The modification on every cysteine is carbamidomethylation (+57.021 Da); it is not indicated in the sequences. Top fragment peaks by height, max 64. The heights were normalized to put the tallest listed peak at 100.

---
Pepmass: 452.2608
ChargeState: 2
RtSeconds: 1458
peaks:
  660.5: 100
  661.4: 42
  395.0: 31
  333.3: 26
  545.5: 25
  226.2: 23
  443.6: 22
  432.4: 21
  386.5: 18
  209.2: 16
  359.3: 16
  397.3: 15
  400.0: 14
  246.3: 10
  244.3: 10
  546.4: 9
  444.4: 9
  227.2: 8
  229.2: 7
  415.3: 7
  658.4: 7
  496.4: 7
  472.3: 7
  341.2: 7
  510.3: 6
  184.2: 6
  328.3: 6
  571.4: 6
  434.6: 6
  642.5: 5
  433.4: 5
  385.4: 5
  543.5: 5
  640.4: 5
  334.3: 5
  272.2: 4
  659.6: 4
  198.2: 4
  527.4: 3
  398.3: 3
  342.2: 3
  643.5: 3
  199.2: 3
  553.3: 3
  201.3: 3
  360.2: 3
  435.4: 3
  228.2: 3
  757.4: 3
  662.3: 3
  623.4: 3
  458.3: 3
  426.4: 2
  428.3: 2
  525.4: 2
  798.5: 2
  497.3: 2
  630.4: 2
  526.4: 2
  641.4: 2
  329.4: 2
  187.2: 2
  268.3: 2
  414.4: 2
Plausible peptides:
* DKDIVSVK (secure, 99%)
Mods: none
Molecular formula: C39H70N10O14
Matched intensity: 67%
Cleavages seen: 7 of 7
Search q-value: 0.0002
What each peak is:
660.5  y6
661.4  y6 13C
395.0  y7++
333.3  y3
545.5  y5
226.2  b2-H2O
443.6  prec-H2O++
432.4  y4
359.3  b3
246.3  y2
244.3  b2
546.4  y5 13C
415.3  y4-NH3
658.4  b6
472.3  b4
341.2  b3-H2O
571.4  b5
642.5  y6-H2O
433.4  y4 13C
640.4  b6-H2O
659.6  b6 13C
553.3  b5-H2O
360.2  b3 13C
757.4  b7
414.4  y4-H2O

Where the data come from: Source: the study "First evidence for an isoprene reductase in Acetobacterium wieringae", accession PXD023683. The sample: organism: enrichment culture (Acetobacterium wieringae and Comamonas sp.); material: cells; medium: H2/bicarbonate minimal medium; treatment: isoprene; time: 10 days. The digest was prepared with trypsin. The instrument was Orbitrap Fusion Lumos, and the fragmentation method was HCD. Low-resolution MS/MS; allow 0.5 m/z on fragment masses.